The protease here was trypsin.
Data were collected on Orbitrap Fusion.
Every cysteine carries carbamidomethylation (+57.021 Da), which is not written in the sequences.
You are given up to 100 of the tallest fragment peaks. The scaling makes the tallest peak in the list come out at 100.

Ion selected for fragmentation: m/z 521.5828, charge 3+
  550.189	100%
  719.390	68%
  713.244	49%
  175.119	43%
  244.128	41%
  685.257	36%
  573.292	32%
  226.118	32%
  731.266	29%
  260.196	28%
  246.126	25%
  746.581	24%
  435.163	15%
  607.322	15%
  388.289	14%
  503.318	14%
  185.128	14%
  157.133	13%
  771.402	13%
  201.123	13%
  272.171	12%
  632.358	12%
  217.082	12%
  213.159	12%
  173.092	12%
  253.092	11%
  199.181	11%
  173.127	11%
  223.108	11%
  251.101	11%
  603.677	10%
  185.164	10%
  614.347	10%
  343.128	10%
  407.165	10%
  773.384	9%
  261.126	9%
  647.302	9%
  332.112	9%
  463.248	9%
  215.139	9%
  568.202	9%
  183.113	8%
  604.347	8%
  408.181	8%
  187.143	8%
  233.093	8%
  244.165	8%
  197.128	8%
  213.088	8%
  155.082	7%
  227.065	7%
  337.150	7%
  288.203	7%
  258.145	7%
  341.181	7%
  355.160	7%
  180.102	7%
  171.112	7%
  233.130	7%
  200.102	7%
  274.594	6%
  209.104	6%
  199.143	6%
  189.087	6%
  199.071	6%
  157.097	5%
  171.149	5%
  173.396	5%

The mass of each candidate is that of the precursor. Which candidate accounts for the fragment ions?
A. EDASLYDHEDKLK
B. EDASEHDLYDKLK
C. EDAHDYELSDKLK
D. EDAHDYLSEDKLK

Final answer: D, EDAHDYLSEDKLK. Series b and y, matched ions: 4 for A, 3 for B, 5 for C and 7 for D.

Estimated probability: 0.99
Peak assignments:
a2: 217.082
b2-H2O: 227.065
y2: 260.196
y3: 388.289
b4-H2O: 435.163
y4: 503.318
b5-H2O: 550.189
b5: 568.202
y5-H2O: 614.347
y5: 632.358
b6-H2O: 713.244
y6: 719.390
b6: 731.266